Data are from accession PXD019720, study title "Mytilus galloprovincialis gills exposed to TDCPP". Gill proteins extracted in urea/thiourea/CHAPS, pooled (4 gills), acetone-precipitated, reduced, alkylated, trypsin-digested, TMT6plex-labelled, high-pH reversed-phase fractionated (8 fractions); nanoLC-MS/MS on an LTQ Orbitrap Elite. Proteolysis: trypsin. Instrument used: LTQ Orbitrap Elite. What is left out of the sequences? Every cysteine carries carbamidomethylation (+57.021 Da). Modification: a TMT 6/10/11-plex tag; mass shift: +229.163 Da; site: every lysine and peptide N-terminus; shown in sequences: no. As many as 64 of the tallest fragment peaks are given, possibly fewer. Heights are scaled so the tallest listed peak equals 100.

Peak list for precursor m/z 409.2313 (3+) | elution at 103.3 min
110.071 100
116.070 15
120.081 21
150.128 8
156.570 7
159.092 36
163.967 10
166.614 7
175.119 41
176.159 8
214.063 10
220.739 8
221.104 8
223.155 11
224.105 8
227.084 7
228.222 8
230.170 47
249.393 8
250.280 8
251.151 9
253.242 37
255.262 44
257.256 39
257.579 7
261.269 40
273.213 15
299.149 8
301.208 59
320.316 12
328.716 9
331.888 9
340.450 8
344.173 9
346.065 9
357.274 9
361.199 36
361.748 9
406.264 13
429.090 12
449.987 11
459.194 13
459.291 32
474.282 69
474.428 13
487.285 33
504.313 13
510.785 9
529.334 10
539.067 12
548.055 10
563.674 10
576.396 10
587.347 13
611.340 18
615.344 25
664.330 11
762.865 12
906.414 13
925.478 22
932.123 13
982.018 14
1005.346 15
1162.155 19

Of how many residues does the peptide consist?
Its length is 7 residues.

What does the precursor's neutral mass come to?
Multiplying (m/z − 1.00728) by 3 gives a neutral mass of 1224.672 Da.

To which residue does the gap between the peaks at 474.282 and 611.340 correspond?
Observed 137.058, residue mass 137.059, matched to histidine (H).

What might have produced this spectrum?
AWQHLWR
Probability: 99%

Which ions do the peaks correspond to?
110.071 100 imm(H)
116.070 15 ?
120.081 21 ?
150.128 8 ?
156.570 7 ?
159.092 36 imm(W)
163.967 10 ?
166.614 7 ?
175.119 41 y1
176.159 8 ?
214.063 10 ?
220.739 8 ?
221.104 8 ?
223.155 11 int HL-CO
224.105 8 ?
227.084 7 ?
228.222 8 ?
230.170 47 tag ion
249.393 8 ?
250.280 8 ?
251.151 9 int HL
253.242 37 ?
255.262 44 ?
257.256 39 ?
257.579 7 ?
261.269 40 ?
273.213 15 a1
299.149 8 ?
301.208 59 b1
320.316 12 ?
328.716 9 ?
331.888 9 ?
340.450 8 ?
344.173 9 y2-NH3
346.065 9 ?
357.274 9 ?
361.199 36 y2
361.748 9 ?
406.264 13 ?
429.090 12 ?
449.987 11 ?
459.194 13 ?
459.291 32 a2
474.282 69 y3
474.428 13 ?
487.285 33 b2
504.313 13 ?
510.785 9 ?
529.334 10 ?
539.067 12 ?
548.055 10 ?
563.674 10 ?
576.396 10 ?
587.347 13 a3
611.340 18 y4
615.344 25 b3
664.330 11 ?
762.865 12 ?
906.414 13 ?
925.478 22 y6
932.123 13 ?
982.018 14 ?
1005.346 15 ?
1162.155 19 ?

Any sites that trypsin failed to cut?
Missed cleavages: none.

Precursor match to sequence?
Taking 409.2312 as the calculated m/z, the error equals +0.1 ppm.

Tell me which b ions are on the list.
b1, b2 and b3.